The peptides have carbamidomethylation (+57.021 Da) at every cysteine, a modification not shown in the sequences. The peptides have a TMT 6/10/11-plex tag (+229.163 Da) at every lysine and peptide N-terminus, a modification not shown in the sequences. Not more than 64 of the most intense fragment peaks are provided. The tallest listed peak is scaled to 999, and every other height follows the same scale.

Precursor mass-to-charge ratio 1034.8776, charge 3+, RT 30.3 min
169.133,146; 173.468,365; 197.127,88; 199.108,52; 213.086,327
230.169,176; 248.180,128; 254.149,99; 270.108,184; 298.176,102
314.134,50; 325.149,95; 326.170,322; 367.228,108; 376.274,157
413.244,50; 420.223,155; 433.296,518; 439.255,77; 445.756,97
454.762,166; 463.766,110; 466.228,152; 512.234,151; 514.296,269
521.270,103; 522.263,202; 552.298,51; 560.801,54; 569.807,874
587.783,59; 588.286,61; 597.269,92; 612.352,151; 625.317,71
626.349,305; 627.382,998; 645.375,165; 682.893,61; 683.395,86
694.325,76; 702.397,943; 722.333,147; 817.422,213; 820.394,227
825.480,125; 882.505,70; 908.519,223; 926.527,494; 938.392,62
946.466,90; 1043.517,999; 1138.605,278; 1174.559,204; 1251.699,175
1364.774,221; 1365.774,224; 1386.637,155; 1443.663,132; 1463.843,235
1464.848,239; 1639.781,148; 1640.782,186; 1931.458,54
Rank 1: HFLPTTPDLLVPVGPDMPEDGPDGK
Chance of being right: 99%
Modifications: only the fixed ones
Formula: C135[13C]8H222N30[15N]2O42S
Cleavages seen: 19 of 24
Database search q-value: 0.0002
Protein's organism: Chaetomium thermophilum
Neutral mass: 3101.611 Da
Residues the ladder does not order: P4-T5, P7-D8, P12-V13, P15-D16, P22-D23
Assigned peaks:
- int VP-CO, 169.133
- int VP, 197.127
- int PT, 199.108
- int PD, 213.086
- whole tag, 230.169
- int PVG, 254.149
- int GPD, 270.108
- int TPD, 314.134
- int PDL, 326.170
- b1, 367.228
- y1, 376.274
- b5 2+, 413.244
- y2, 433.296
- int PDLL, 439.255
- b6-H2O 2+, 454.762
- b6 2+, 463.766
- int PVGPD, 466.228
- int PTTPD, 512.234
- b2, 514.296
- y8 2+, 522.263
- b8-H2O 2+, 560.801
- b8 2+, 569.807
- y9 2+, 587.783
- y9 2+ isotope, 588.286
- int PVGPDM, 597.269
- int PTTPDL, 625.317
- b9 2+, 626.349
- b3, 627.382
- y4, 645.375
- b10 2+, 682.893
- b10 2+ isotope, 683.395
- y5, 702.397
- y12 2+, 722.333
- y6, 817.422
- y14 2+, 820.394
- b5, 825.480
- b6-H2O, 908.519
- b6, 926.527
- y7, 946.466
- y8, 1043.517
- b8, 1138.605
- y9, 1174.559
- b9, 1251.699
- b10, 1364.774
- b10 isotope, 1365.774
- y11, 1386.637
- y12, 1443.663
- b11, 1463.843
- b11 isotope, 1464.848
- y14, 1639.781
- y14 isotope, 1640.782

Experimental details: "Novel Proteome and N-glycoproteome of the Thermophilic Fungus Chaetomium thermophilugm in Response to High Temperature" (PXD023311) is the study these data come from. Sample source (organism): Thermochaetoides thermophila. Sample details: strain: CGMCC 3.17990; material: mycelium; medium: CCM medium; time: 3 days growth; temperature: 30, 50 and 55 °C mixed in one TMT set; fraction: 14. Protein digestion was performed with trypsin. Instrument: Q Exactive Plus; fragmentation: HCD.